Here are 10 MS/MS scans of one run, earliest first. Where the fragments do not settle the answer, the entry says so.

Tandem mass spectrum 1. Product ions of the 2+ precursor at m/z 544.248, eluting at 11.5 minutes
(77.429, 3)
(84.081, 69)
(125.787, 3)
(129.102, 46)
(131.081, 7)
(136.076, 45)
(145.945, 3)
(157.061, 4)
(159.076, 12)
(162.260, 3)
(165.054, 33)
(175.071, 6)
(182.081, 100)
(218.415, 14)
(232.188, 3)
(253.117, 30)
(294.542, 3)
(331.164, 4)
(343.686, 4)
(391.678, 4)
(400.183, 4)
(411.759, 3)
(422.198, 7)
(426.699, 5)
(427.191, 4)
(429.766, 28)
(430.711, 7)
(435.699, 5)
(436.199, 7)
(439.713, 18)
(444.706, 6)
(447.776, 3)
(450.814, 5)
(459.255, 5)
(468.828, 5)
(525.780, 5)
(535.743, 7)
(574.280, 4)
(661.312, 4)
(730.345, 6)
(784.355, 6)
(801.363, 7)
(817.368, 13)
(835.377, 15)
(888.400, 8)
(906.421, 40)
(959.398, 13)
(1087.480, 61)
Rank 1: KSDKDSSSAY (confidence 99%)
Elemental formula: C44H70N12O20 | Share of listed intensity explained: 57% | Bonds covered: 7 of 9
Fragment ions:
(77.429, 3) = ?
(84.081, 69) = imm(K-NH3)
(125.787, 3) = ?
(129.102, 46) = ?
(131.081, 7) = internal SA-CO
(136.076, 45) = imm(Y)
(145.945, 3) = ?
(157.061, 4) = internal SS-H2O
(159.076, 12) = internal SA
(162.260, 3) = ?
(165.054, 33) = ?
(175.071, 6) = internal SS
(182.081, 100) = y1
(218.415, 14) = ?
(232.188, 3) = ?
(253.117, 30) = y2
(294.542, 3) = ?
(331.164, 4) = b3
(343.686, 4) = ?
(391.678, 4) = ?
(400.183, 4) = ?
(411.759, 3) = ?
(422.198, 7) = ?
(426.699, 5) = ?
(427.191, 4) = ?
(429.766, 28) = ?
(430.711, 7) = ?
(435.699, 5) = ?
(436.199, 7) = ?
(439.713, 18) = ?
(444.706, 6) = b9-H2O^2
(447.776, 3) = ?
(450.814, 5) = ?
(459.255, 5) = b4
(468.828, 5) = ?
(525.780, 5) = ?
(535.743, 7) = precursor-NH3^2
(574.280, 4) = b5
(661.312, 4) = b6
(730.345, 6) = b7-H2O
(784.355, 6) = ?
(801.363, 7) = ?
(817.368, 13) = b8-H2O
(835.377, 15) = b8
(888.400, 8) = b9-H2O
(906.421, 40) = b9
(959.398, 13) = y9
(1087.480, 61) = ?

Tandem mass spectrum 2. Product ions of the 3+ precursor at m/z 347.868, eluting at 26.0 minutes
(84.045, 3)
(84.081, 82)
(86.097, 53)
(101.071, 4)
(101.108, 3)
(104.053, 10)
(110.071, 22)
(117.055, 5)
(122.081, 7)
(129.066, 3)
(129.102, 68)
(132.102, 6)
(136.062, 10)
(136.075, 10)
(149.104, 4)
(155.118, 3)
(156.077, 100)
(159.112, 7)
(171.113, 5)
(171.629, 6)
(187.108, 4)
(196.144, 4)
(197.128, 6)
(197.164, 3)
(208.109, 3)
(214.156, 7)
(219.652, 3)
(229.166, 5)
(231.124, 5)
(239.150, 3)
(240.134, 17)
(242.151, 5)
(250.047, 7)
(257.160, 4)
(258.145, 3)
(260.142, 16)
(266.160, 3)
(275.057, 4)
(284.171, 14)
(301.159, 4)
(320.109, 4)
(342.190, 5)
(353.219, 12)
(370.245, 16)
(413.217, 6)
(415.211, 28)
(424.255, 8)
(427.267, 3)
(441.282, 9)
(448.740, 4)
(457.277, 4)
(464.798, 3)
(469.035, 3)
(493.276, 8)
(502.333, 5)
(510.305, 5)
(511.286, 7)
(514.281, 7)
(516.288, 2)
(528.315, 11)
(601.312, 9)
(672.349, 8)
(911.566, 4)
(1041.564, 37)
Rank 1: KQIASVMKH (confidence 99%)
Elemental formula: C45H80N14O12S | Share of listed intensity explained: 68% | Bonds covered: 7 of 8
Fragment ions:
(84.045, 3) = imm(Q-NH3)
(84.081, 82) = imm(K-NH3)
(86.097, 53) = imm(L/I)
(101.071, 4) = imm(Q)
(101.108, 3) = a1
(104.053, 10) = imm(M)
(110.071, 22) = imm(H)
(117.055, 5) = ?
(122.081, 7) = ?
(129.066, 3) = ?
(129.102, 68) = ?
(132.102, 6) = ?
(136.062, 10) = ?
(136.075, 10) = ?
(149.104, 4) = ?
(155.118, 3) = ?
(156.077, 100) = y1
(159.112, 7) = internal SV-CO
(171.113, 5) = ?
(171.629, 6) = ?
(187.108, 4) = internal SV
(196.144, 4) = ?
(197.128, 6) = ?
(197.164, 3) = ?
(208.109, 3) = y3^2
(214.156, 7) = internal QI-CO
(219.652, 3) = ?
(229.166, 5) = a2
(231.124, 5) = ?
(239.150, 3) = b2-H2O
(240.134, 17) = b2-NH3
(242.151, 5) = internal QI
(250.047, 7) = ?
(257.160, 4) = b2
(258.145, 3) = internal ASV
(260.142, 16) = internal MK
(266.160, 3) = y2-H2O
(275.057, 4) = ?
(284.171, 14) = y2
(301.159, 4) = y5^2
(320.109, 4) = ?
(342.190, 5) = precursor-NH3^3
(353.219, 12) = b3-NH3
(370.245, 16) = b3
(413.217, 6) = ?
(415.211, 28) = y3
(424.255, 8) = b4-NH3
(427.267, 3) = ?
(441.282, 9) = b4
(448.740, 4) = y8-NH3^2
(457.277, 4) = ?
(464.798, 3) = ?
(469.035, 3) = ?
(493.276, 8) = ?
(502.333, 5) = ?
(510.305, 5) = b5-H2O
(511.286, 7) = b5-NH3
(514.281, 7) = y4
(516.288, 2) = ?
(528.315, 11) = b5
(601.312, 9) = y5
(672.349, 8) = y6
(911.566, 4) = ?
(1041.564, 37) = ?

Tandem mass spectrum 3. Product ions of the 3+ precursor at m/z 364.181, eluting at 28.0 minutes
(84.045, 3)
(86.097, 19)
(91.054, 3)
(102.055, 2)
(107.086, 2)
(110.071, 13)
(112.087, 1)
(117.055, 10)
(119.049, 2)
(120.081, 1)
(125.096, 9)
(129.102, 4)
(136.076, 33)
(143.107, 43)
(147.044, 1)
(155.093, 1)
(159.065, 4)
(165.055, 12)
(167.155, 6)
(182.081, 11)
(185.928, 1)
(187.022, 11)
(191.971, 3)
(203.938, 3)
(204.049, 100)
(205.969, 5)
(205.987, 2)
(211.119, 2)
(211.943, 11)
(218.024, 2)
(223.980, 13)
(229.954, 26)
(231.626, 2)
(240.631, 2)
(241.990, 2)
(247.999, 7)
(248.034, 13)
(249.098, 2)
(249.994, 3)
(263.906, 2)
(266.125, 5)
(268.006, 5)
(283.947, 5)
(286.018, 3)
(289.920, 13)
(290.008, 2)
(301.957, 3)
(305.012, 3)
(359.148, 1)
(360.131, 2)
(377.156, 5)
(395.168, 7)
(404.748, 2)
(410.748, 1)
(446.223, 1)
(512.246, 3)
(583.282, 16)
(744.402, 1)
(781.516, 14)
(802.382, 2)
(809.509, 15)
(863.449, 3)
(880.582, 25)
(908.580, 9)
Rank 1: HQEIARSSY (confidence 99%)
Elemental formula: C46H71N15O16 | Share of listed intensity explained: 23% | Bonds covered: 5 of 8
Fragment ions:
(84.045, 3) = imm(E-H2O)
(86.097, 19) = imm(L/I)
(91.054, 3) = ?
(102.055, 2) = imm(E)
(107.086, 2) = ?
(110.071, 13) = imm(H)
(112.087, 1) = imm(R-NH3)
(117.055, 10) = ?
(119.049, 2) = ?
(120.081, 1) = ?
(125.096, 9) = ?
(129.102, 4) = ?
(136.076, 33) = imm(Y)
(143.107, 43) = ?
(147.044, 1) = ?
(155.093, 1) = ?
(159.065, 4) = ?
(165.055, 12) = ?
(167.155, 6) = ?
(182.081, 11) = y1
(185.928, 1) = ?
(187.022, 11) = ?
(191.971, 3) = ?
(203.938, 3) = ?
(204.049, 100) = ?
(205.969, 5) = ?
(205.987, 2) = ?
(211.119, 2) = ?
(211.943, 11) = ?
(218.024, 2) = ?
(223.980, 13) = ?
(229.954, 26) = ?
(231.626, 2) = ?
(240.631, 2) = ?
(241.990, 2) = ?
(247.999, 7) = ?
(248.034, 13) = ?
(249.098, 2) = b2-NH3
(249.994, 3) = ?
(263.906, 2) = ?
(266.125, 5) = b2
(268.006, 5) = ?
(283.947, 5) = ?
(286.018, 3) = ?
(289.920, 13) = ?
(290.008, 2) = ?
(301.957, 3) = ?
(305.012, 3) = ?
(359.148, 1) = ?
(360.131, 2) = ?
(377.156, 5) = b3-H2O
(395.168, 7) = b3
(404.748, 2) = ?
(410.748, 1) = ?
(446.223, 1) = b8-H2O^2
(512.246, 3) = y4
(583.282, 16) = y5
(744.402, 1) = ?
(781.516, 14) = ?
(802.382, 2) = ?
(809.509, 15) = ?
(863.449, 3) = ?
(880.582, 25) = ?
(908.580, 9) = ?

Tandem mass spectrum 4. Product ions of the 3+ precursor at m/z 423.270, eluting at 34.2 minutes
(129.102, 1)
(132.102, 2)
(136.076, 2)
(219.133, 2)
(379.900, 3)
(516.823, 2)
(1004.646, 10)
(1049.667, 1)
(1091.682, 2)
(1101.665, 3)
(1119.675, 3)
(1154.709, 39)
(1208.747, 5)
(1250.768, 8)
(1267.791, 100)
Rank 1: unknown

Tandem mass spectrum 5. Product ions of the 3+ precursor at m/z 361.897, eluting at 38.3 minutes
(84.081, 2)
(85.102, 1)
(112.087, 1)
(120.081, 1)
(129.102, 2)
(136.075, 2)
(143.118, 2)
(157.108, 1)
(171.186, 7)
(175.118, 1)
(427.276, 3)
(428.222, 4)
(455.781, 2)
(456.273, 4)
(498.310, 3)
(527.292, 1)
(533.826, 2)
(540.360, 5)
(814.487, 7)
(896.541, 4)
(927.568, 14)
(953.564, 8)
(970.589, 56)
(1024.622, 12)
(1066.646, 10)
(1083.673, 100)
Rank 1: RPSSVLRRL (confidence 90%)
Elemental formula: C46H86N18O12 | Share of listed intensity explained: 51% | Bonds covered: 3 of 8
Fragment ions:
(84.081, 2) = ?
(85.102, 1) = ?
(112.087, 1) = imm(R-NH3)
(120.081, 1) = ?
(129.102, 2) = ?
(136.075, 2) = ?
(143.118, 2) = ?
(157.108, 1) = ?
(171.186, 7) = ?
(175.118, 1) = ?
(427.276, 3) = y3-NH3
(428.222, 4) = b4
(455.781, 2) = y8-NH3^2
(456.273, 4) = ?
(498.310, 3) = ?
(527.292, 1) = b5
(533.826, 2) = ?
(540.360, 5) = y4-NH3
(814.487, 7) = ?
(896.541, 4) = ?
(927.568, 14) = y8
(953.564, 8) = ?
(970.589, 56) = ?
(1024.622, 12) = ?
(1066.646, 10) = ?
(1083.673, 100) = precursor

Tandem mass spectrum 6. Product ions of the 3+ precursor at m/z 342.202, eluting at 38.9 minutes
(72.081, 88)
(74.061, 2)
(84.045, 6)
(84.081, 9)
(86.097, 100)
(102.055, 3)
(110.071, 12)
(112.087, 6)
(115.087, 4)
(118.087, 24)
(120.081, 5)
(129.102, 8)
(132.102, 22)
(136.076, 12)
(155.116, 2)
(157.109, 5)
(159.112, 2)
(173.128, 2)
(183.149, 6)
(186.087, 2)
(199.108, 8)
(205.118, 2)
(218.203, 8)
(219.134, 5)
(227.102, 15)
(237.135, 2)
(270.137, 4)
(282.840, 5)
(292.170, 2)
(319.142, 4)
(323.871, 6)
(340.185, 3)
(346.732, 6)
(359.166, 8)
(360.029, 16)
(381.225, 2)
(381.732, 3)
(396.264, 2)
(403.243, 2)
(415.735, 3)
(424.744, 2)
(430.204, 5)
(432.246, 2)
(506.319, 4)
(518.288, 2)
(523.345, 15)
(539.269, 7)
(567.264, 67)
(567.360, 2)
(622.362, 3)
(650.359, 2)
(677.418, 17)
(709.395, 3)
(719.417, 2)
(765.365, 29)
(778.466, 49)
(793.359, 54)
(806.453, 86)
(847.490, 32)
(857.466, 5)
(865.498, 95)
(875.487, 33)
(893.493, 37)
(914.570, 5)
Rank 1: RPLRPGESL (confidence 99%)
Elemental formula: C44H77N15O13 | Share of listed intensity explained: 49% | Bonds covered: 4 of 8
Fragment ions:
(72.081, 88) = ?
(74.061, 2) = ?
(84.045, 6) = imm(E-H2O)
(84.081, 9) = ?
(86.097, 100) = imm(L/I)
(102.055, 3) = imm(E)
(110.071, 12) = ?
(112.087, 6) = imm(R-NH3)
(115.087, 4) = ?
(118.087, 24) = ?
(120.081, 5) = ?
(129.102, 8) = ?
(132.102, 22) = y1
(136.076, 12) = ?
(155.116, 2) = ?
(157.109, 5) = ?
(159.112, 2) = ?
(173.128, 2) = ?
(183.149, 6) = ?
(186.087, 2) = ?
(199.108, 8) = ?
(205.118, 2) = ?
(218.203, 8) = ?
(219.134, 5) = y2
(227.102, 15) = ?
(237.135, 2) = b2-NH3
(270.137, 4) = ?
(282.840, 5) = ?
(292.170, 2) = ?
(319.142, 4) = ?
(323.871, 6) = ?
(340.185, 3) = ?
(346.732, 6) = ?
(359.166, 8) = ?
(360.029, 16) = ?
(381.225, 2) = ?
(381.732, 3) = ?
(396.264, 2) = ?
(403.243, 2) = ?
(415.735, 3) = ?
(424.744, 2) = ?
(430.204, 5) = ?
(432.246, 2) = ?
(506.319, 4) = b4-NH3
(518.288, 2) = ?
(523.345, 15) = b4
(539.269, 7) = ?
(567.264, 67) = ?
(567.360, 2) = ?
(622.362, 3) = ?
(650.359, 2) = internal PLRPGE
(677.418, 17) = b6
(709.395, 3) = ?
(719.417, 2) = ?
(765.365, 29) = ?
(778.466, 49) = a7
(793.359, 54) = ?
(806.453, 86) = b7
(847.490, 32) = ?
(857.466, 5) = ?
(865.498, 95) = a8
(875.487, 33) = b8-H2O
(893.493, 37) = b8
(914.570, 5) = ?

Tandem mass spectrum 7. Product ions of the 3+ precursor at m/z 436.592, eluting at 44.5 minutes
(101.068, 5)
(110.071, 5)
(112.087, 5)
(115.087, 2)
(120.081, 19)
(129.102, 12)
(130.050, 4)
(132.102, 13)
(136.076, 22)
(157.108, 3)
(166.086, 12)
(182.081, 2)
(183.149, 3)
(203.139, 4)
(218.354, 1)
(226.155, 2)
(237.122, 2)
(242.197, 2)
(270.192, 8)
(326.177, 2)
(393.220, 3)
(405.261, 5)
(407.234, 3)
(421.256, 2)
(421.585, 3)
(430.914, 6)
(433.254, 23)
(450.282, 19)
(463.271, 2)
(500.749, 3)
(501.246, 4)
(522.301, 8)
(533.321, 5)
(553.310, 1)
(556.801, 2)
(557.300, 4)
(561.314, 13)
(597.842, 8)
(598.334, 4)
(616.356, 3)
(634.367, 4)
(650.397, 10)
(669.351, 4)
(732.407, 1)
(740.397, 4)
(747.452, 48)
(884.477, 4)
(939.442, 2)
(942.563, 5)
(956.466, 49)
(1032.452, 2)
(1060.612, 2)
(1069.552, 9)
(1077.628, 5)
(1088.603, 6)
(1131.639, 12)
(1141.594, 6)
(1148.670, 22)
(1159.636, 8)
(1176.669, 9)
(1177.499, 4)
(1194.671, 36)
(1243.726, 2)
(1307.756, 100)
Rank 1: RIYQPKRYAL (confidence 99%)
Elemental formula: C61H98N18O14 | Share of listed intensity explained: 54% | Bonds covered: 8 of 9
Fragment ions:
(101.068, 5) = ?
(110.071, 5) = ?
(112.087, 5) = imm(R-NH3)
(115.087, 2) = ?
(120.081, 19) = ?
(129.102, 12) = ?
(130.050, 4) = ?
(132.102, 13) = y1
(136.076, 22) = imm(Y)
(157.108, 3) = ?
(166.086, 12) = ?
(182.081, 2) = ?
(183.149, 3) = ?
(203.139, 4) = y2
(218.354, 1) = ?
(226.155, 2) = ?
(237.122, 2) = ?
(242.197, 2) = a2
(270.192, 8) = b2
(326.177, 2) = ?
(393.220, 3) = ?
(405.261, 5) = a3
(407.234, 3) = ?
(421.256, 2) = ?
(421.585, 3) = ?
(430.914, 6) = precursor-NH3^3
(433.254, 23) = b3
(450.282, 19) = ?
(463.271, 2) = b7-NH3^2
(500.749, 3) = ?
(501.246, 4) = ?
(522.301, 8) = y4
(533.321, 5) = a4
(553.310, 1) = b8^2
(556.801, 2) = ?
(557.300, 4) = ?
(561.314, 13) = b4
(597.842, 8) = ?
(598.334, 4) = ?
(616.356, 3) = internal PKRYA
(634.367, 4) = ?
(650.397, 10) = y5
(669.351, 4) = ?
(732.407, 1) = ?
(740.397, 4) = ?
(747.452, 48) = y6
(884.477, 4) = ?
(939.442, 2) = ?
(942.563, 5) = b7
(956.466, 49) = ?
(1032.452, 2) = ?
(1060.612, 2) = ?
(1069.552, 9) = ?
(1077.628, 5) = ?
(1088.603, 6) = b8-NH3
(1131.639, 12) = ?
(1141.594, 6) = ?
(1148.670, 22) = a9
(1159.636, 8) = b9-NH3
(1176.669, 9) = b9
(1177.499, 4) = ?
(1194.671, 36) = ?
(1243.726, 2) = ?
(1307.756, 100) = precursor

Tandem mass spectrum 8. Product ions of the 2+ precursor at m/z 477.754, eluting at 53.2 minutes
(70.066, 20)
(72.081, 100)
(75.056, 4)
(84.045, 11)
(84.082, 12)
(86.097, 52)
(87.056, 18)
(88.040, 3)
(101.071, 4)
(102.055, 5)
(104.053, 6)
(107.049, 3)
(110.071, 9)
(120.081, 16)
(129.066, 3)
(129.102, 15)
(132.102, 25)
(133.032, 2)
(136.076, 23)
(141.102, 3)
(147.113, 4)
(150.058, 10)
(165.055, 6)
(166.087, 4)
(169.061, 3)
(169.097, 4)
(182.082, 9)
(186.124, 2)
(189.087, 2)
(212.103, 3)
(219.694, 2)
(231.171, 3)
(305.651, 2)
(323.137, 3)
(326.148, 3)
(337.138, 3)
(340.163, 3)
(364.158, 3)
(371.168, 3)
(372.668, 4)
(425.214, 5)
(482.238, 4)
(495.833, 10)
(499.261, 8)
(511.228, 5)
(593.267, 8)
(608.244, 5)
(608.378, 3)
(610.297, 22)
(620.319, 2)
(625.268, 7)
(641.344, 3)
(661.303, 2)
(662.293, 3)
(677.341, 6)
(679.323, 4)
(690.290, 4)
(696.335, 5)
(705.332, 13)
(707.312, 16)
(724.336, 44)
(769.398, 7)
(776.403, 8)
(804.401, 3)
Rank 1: VPNNGQNVL (confidence 99%)
Elemental formula: C40H67N13O14 | Share of listed intensity explained: 58% | Bonds covered: 5 of 8
Fragment ions:
(70.066, 20) = imm(P)
(72.081, 100) = imm(V)
(75.056, 4) = ?
(84.045, 11) = imm(Q-NH3)
(84.082, 12) = ?
(86.097, 52) = imm(L/I)
(87.056, 18) = imm(N)
(88.040, 3) = ?
(101.071, 4) = imm(Q)
(102.055, 5) = ?
(104.053, 6) = ?
(107.049, 3) = ?
(110.071, 9) = ?
(120.081, 16) = ?
(129.066, 3) = ?
(129.102, 15) = ?
(132.102, 25) = y1
(133.032, 2) = ?
(136.076, 23) = ?
(141.102, 3) = ?
(147.113, 4) = ?
(150.058, 10) = ?
(165.055, 6) = ?
(166.087, 4) = ?
(169.061, 3) = ?
(169.097, 4) = ?
(182.082, 9) = ?
(186.124, 2) = ?
(189.087, 2) = ?
(212.103, 3) = internal PN
(219.694, 2) = ?
(231.171, 3) = y2
(305.651, 2) = ?
(323.137, 3) = ?
(326.148, 3) = internal PNN
(337.138, 3) = ?
(340.163, 3) = ?
(364.158, 3) = ?
(371.168, 3) = ?
(372.668, 4) = ?
(425.214, 5) = b4
(482.238, 4) = b5
(495.833, 10) = ?
(499.261, 8) = ?
(511.228, 5) = internal PNNGQ
(593.267, 8) = b6-NH3
(608.244, 5) = ?
(608.378, 3) = ?
(610.297, 22) = b6
(620.319, 2) = ?
(625.268, 7) = internal PNNGQN
(641.344, 3) = ?
(661.303, 2) = ?
(662.293, 3) = ?
(677.341, 6) = ?
(679.323, 4) = ?
(690.290, 4) = ?
(696.335, 5) = ?
(705.332, 13) = ?
(707.312, 16) = b7-NH3
(724.336, 44) = b7
(769.398, 7) = ?
(776.403, 8) = ?
(804.401, 3) = ?

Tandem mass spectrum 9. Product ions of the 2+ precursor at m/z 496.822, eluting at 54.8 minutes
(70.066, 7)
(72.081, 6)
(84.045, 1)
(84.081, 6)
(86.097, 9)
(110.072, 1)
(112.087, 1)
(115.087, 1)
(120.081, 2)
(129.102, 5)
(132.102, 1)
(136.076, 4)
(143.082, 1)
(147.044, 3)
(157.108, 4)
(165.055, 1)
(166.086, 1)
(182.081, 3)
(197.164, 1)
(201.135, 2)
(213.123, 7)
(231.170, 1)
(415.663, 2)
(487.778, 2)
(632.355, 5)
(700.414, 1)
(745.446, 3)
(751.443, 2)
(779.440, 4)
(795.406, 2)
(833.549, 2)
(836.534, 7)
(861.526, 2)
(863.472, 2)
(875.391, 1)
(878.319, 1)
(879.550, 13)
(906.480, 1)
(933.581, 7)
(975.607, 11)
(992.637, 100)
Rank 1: RPAPRALVL (confidence 70%); or RHRRRVL (confidence 20%)
Another sequence also explains some of the peaks.
Fragment ions for the leading candidate:
(70.066, 7) = imm(P)
(72.081, 6) = imm(V)
(84.045, 1) = ?
(84.081, 6) = ?
(86.097, 9) = imm(L/I)
(110.072, 1) = ?
(112.087, 1) = imm(R-NH3)
(115.087, 1) = ?
(120.081, 2) = ?
(129.102, 5) = ?
(132.102, 1) = y1
(136.076, 4) = ?
(143.082, 1) = ?
(147.044, 3) = ?
(157.108, 4) = ?
(165.055, 1) = ?
(166.086, 1) = ?
(182.081, 3) = ?
(197.164, 1) = ?
(201.135, 2) = ?
(213.123, 7) = ?
(231.170, 1) = y2
(415.663, 2) = ?
(487.778, 2) = ?
(632.355, 5) = b6-NH3
(700.414, 1) = ?
(745.446, 3) = b7-NH3
(751.443, 2) = ?
(779.440, 4) = ?
(795.406, 2) = ?
(833.549, 2) = a8
(836.534, 7) = y8
(861.526, 2) = b8
(863.472, 2) = ?
(875.391, 1) = ?
(878.319, 1) = ?
(879.550, 13) = ?
(906.480, 1) = ?
(933.581, 7) = ?
(975.607, 11) = ?
(992.637, 100) = precursor

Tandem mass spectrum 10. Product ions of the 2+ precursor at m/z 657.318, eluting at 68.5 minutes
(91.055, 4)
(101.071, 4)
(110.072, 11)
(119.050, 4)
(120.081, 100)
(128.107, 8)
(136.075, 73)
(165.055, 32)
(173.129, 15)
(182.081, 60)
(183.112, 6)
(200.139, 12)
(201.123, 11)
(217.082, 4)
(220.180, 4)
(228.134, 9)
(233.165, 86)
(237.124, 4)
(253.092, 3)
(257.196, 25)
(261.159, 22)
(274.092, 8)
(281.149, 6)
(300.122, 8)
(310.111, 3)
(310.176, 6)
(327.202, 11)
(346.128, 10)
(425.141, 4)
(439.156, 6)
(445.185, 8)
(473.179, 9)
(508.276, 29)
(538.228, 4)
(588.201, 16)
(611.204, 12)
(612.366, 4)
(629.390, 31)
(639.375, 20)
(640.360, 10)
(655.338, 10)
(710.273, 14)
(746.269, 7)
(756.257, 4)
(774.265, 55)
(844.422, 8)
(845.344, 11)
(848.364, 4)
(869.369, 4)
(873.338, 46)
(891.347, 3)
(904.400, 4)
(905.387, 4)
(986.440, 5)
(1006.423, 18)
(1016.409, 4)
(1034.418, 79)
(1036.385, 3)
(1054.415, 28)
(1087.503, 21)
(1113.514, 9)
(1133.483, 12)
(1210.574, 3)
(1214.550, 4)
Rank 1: VTDEDVFPTKY (confidence 99%)
Elemental formula: C60H88N12O21 | Share of listed intensity explained: 33% | Bonds covered: 7 of 10
Fragment ions:
(91.055, 4) = ?
(101.071, 4) = ?
(110.072, 11) = ?
(119.050, 4) = ?
(120.081, 100) = imm(F)
(128.107, 8) = ?
(136.075, 73) = imm(Y)
(165.055, 32) = ?
(173.129, 15) = a2
(182.081, 60) = y1
(183.112, 6) = b2-H2O
(200.139, 12) = ?
(201.123, 11) = b2
(217.082, 4) = ?
(220.180, 4) = ?
(228.134, 9) = ?
(233.165, 86) = ?
(237.124, 4) = ?
(253.092, 3) = ?
(257.196, 25) = ?
(261.159, 22) = ?
(274.092, 8) = ?
(281.149, 6) = ?
(300.122, 8) = ?
(310.111, 3) = ?
(310.176, 6) = y2
(327.202, 11) = internal PTK
(346.128, 10) = ?
(425.141, 4) = ?
(439.156, 6) = ?
(445.185, 8) = b4
(473.179, 9) = ?
(508.276, 29) = y4
(538.228, 4) = ?
(588.201, 16) = ?
(611.204, 12) = ?
(612.366, 4) = ?
(629.390, 31) = ?
(639.375, 20) = ?
(640.360, 10) = ?
(655.338, 10) = y5
(710.273, 14) = ?
(746.269, 7) = ?
(756.257, 4) = ?
(774.265, 55) = ?
(844.422, 8) = ?
(845.344, 11) = ?
(848.364, 4) = ?
(869.369, 4) = ?
(873.338, 46) = ?
(891.347, 3) = ?
(904.400, 4) = ?
(905.387, 4) = ?
(986.440, 5) = b9-H2O
(1006.423, 18) = ?
(1016.409, 4) = ?
(1034.418, 79) = ?
(1036.385, 3) = ?
(1054.415, 28) = ?
(1087.503, 21) = ?
(1113.514, 9) = y9
(1133.483, 12) = ?
(1210.574, 3) = ?
(1214.550, 4) = y10

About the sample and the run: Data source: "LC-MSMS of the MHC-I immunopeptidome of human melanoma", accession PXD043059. Sample: Homo sapiens. Conditions of this sample: extract: MHC class I immunoprecipitated peptides. Peptides analyzed as is, no protease digest. Acquisition instrument: orbitrap.